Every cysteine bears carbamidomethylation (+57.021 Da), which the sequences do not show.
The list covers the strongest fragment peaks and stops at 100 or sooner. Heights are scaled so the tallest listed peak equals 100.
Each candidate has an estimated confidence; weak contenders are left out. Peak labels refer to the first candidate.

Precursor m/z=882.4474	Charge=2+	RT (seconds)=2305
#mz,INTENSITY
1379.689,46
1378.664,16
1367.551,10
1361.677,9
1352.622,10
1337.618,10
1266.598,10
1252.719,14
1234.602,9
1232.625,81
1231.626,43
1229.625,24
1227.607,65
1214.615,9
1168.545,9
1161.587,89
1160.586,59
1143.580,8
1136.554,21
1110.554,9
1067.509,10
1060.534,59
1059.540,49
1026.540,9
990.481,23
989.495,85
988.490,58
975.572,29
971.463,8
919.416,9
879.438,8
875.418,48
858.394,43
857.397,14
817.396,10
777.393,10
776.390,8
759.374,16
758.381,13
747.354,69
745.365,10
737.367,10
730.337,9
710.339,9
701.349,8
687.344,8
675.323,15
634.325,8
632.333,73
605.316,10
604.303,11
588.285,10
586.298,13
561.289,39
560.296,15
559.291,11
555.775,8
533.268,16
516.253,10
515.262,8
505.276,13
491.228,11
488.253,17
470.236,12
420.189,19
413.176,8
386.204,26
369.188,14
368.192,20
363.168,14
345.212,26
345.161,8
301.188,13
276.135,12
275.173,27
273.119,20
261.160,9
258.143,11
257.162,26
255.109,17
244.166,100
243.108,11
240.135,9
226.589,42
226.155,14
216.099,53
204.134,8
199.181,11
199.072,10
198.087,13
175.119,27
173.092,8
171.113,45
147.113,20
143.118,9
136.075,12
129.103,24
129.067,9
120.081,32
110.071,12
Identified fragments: {"120.081": "F immonium", "129.103": "y1-H2O+", "143.118": "a2+", "147.113": "y1+", "171.113": "b2+", "173.092": "int AT", "198.087": "int SQ-H2O", "216.099": "int SQ", "226.155": "y2-H2O+", "240.135": "b3-H2O+", "244.166": "y2+", "255.109": "int GSQ-H2O", "258.143": "b3+", "273.119": "int GSQ", "276.135": "int QF", "345.212": "y3+", "363.168": "int SQF", "368.192": "b4-H2O+", "386.204": "b4+", "420.189": "int GSQF", "505.276": "a5+", "515.262": "b5-H2O+", "516.253": "b5-NH3+", "533.268": "b5+", "561.289": "y5+", "586.298": "b6-H2O+", "604.303": "b6+", "632.333": "y6+", "687.344": "b7-H2O+", "730.337": "y7-NH3+", "745.365": "y14-NH3++", "747.354": "y7+", "758.381": "b8-H2O+", "759.374": "b8-NH3+", "776.390": "b8+", "817.396": "y16-NH3++", "857.397": "y8-H2O+", "858.394": "y8-NH3+", "875.418": "y8+", "971.463": "y9-NH3+", "988.490": "y9+", "1059.540": "y10+", "1060.534": "y10+ M+1", "1160.586": "y11+", "1231.626": "y12+", "1361.677": "y13-NH3+", "1378.664": "y13+"}
What it could be:
1. LGSQFATAIQN(+0.98)ASETPK [98%]
Mods: deamidation on N11
Intensity explained: 55%
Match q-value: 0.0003
Neutral mass: 1762.880 Da
Stretches of unproven order: L1-G2, S13-E14

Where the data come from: The biological source of the sample is Arabidopsis thaliana. Thylakoid proteins reduced (TCEP), alkylated (iodoacetamide), trypsin in-solution digest, C18 desalting; nano-LC (Ultimate 3000, PepMap C18) on Orbitrap Exploris 240 with a long acetonitrile gradient; 15N metabolic labelling for turnover. Digestion enzyme: trypsin. MS2 spectra: HCD, acquired on Orbitrap Exploris 240.